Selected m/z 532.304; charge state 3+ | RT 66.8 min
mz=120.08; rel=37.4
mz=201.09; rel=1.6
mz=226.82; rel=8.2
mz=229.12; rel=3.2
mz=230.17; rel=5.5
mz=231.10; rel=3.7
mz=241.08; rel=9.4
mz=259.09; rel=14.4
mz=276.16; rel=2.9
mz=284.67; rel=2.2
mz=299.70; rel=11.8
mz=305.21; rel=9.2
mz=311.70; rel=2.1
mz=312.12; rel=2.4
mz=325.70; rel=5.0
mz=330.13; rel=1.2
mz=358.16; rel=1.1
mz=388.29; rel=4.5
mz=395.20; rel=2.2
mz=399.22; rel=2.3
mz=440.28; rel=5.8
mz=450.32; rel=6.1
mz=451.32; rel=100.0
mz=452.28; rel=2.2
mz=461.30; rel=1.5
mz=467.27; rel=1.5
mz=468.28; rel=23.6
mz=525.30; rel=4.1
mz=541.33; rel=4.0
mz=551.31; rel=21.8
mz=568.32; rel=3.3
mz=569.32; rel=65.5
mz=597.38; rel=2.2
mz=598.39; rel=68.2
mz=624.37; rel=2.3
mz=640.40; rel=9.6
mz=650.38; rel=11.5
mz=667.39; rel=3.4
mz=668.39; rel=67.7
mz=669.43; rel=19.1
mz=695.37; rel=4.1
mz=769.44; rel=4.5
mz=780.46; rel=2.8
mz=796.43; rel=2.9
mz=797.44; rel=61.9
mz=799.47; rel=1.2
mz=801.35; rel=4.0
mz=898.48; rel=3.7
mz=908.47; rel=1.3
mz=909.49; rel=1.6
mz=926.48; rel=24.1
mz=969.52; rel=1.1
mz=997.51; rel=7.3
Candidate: [TMTpro]-YTVEEAFK[TMTpro]
Match confidence: secure
Mods: a TMTpro tag on the N-terminus and a TMTpro tag on K8
Elemental formula: C62[13C]14H117N11[15N]4O21
Monoisotopic mass: 1593.8900 Da
Intensity explained: 89%
Protein match: Large ribosomal subunit protein uL1 (rplA, Q6MJ04)
Protein positions: 19-26
Precursor neutral mass: 1593.890 Da
Residues the ladder does not order: none
Fragment matches:
y1 451.32
y2 598.39
b3 668.39
b2 569.32
b4 797.44
immonium F 120.08
b5 926.48
b1 468.28
b2-H2O 551.31
y3 669.43
internal-EE 259.09
y2^2+ 299.70
b3-H2O 650.38
a3 640.40
internal-EE-H2O 241.08
intact tag 305.21
b6 997.51
a1 440.28
a4 769.44
a2 541.33
a5 898.48
internal-EE-CO 231.10
internal-VE 229.12
y4-H2O 780.46
internal-EEA-H2O 312.12
internal-EA 201.09
y5-H2O 909.49
b5-H2O 908.47
internal-EEA 330.13
a6 969.52
internal-VEE 358.16

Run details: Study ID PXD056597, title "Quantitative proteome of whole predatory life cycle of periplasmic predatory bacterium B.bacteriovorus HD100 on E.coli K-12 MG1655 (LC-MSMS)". In terms of species, the sample is from Bdellovibrio bacteriovorus HD100. Conditions of this sample: strain: HD100 and K-12 MG1655; material: cell pellet; genotype: wild type; medium: Ca/HEPES buffer. The protease used was trypsin. Instrument for these spectra: Orbitrap Fusion Lumos.